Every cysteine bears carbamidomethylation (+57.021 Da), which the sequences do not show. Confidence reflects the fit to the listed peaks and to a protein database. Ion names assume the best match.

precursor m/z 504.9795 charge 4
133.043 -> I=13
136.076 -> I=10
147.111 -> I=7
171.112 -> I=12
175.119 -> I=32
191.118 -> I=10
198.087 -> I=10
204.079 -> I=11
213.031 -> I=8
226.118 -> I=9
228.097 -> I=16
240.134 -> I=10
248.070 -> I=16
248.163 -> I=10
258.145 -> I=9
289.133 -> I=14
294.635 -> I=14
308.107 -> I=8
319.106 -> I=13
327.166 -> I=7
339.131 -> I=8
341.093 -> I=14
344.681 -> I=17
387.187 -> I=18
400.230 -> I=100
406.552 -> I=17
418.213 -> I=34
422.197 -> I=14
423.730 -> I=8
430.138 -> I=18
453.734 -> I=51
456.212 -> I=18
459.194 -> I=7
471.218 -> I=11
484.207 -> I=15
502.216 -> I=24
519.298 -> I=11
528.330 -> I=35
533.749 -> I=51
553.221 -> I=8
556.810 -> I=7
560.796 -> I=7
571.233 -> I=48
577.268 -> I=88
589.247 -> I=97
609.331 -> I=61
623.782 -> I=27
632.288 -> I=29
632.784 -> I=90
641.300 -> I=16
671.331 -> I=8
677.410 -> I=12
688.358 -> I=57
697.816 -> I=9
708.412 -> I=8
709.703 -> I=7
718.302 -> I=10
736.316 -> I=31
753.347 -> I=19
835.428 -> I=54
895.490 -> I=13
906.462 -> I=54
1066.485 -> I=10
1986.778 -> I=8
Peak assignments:
m/z 175.119: y1 +R
m/z 400.230: y3 +PQ
m/z 528.330: y4 +K
m/z 688.358: y5 +C
m/z 344.681: y5(2+)
m/z 835.428: y6 +F
m/z 418.213: y6(2+)
m/z 906.462: y7 +A
m/z 453.734: y7(2+)
m/z 1066.485: y8 +C
m/z 533.749: y8(2+)
m/z 577.268: y9(2+) +S
m/z 641.300: y10(2+) +Q
m/z 258.145: b2 +KE
m/z 387.187: b3 +E
m/z 502.216: b4 +D
m/z 589.247: b5 +S
m/z 736.316: b6 +F
m/z 671.331: y5-NH3
m/z 632.288: y10-H2O(2+)
m/z 632.784: y10-NH3(2+)
m/z 240.134: b2-H2O
m/z 484.207: b4-H2O
m/z 571.233: b5-H2O
m/z 718.302: b6-H2O
m/z 226.118: int(PQ)
m/z 248.070: int(SC)
m/z 289.133: int(CK)
m/z 308.107: int(FC)
m/z 319.106: int(SCA)
m/z 133.043: imm(C(cam))
Top hit: KEEDSFQSCAFCKPQR
Certainty: very high
PTMs: only the fixed ones; Mass error: +2.9 ppm; Backbone bonds with an ion: 13 of 15; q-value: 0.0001; Taxon: Mus musculus

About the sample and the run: Sampled organism(s): Mus musculus. Digestion of the proteins employed trypsin. The fragmentation method was HCD, and the measurements were made on Q Exactive.